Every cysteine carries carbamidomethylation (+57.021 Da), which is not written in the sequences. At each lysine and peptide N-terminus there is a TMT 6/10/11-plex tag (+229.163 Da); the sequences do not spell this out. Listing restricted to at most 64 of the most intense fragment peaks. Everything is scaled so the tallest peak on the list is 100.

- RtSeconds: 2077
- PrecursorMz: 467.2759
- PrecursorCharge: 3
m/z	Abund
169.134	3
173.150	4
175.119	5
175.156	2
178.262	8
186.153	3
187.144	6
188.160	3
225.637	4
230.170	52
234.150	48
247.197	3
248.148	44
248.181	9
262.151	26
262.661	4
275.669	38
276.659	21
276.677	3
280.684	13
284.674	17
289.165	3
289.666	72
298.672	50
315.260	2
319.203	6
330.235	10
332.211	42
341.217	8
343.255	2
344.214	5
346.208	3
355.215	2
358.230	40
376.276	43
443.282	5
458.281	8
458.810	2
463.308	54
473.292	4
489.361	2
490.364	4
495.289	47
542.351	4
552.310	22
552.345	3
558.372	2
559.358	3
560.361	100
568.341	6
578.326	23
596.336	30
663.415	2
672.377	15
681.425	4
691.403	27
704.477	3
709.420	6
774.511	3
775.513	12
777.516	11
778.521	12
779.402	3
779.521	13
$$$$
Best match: QHTIMPSK [near certain]
Mods: only the fixed ones | Mass error: -0.0 ppm | Matched intensity: 61% | Bond coverage: 7 of 7 | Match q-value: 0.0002 | Protein match: S-methyl-5'-thioadenosine phosphorylase (MTAP, G3I0I7) | Residues: 51-58 | Taxon: Cricetulus griseus | Order not shown by the fragments: none
Annotation: 230.17 (tag ion); 248.15 (b2++); 280.68 (y3++); 289.67 (b3-H2O++); 298.67 (b3++); 330.24 (a1); 346.21 (y4++); 355.22 (b4++); 358.23 (b1); 376.28 (y1); 463.31 (y2); 495.29 (b2); 542.35 (y3-H2O); 560.36 (y3); 568.34 (a3); 578.33 (b3-H2O); 596.34 (b3); 681.43 (a4); 691.40 (y4); 709.42 (b4)

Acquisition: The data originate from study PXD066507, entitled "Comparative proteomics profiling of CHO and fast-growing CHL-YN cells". Material from Cricetulus griseus was analysed. The study compares the proteomes of antibody-producing Chinese hamster lung (CHL-YN) cells, antibody-producing CHO-K1 cells and Chinese hamster lung tissue. The aim is to find which features of the fast-growing CHL-YN host come from the tissue and which are unique to the cell line. Biological triplicates of each group were TMT10plex-labelled, pooled and fractionated into 24 fractions, so each run holds all groups. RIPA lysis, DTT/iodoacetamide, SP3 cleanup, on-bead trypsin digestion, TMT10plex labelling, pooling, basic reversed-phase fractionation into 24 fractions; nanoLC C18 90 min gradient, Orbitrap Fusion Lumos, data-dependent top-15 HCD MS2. Recorded for this sample: tmt channels: CHO-K1-IgG cells, CHL-YN-IgG cells, lung tissue (triplicates); fraction: 12. The digestion used trypsin. Which instrument and fragmentation? Orbitrap Fusion Lumos and HCD.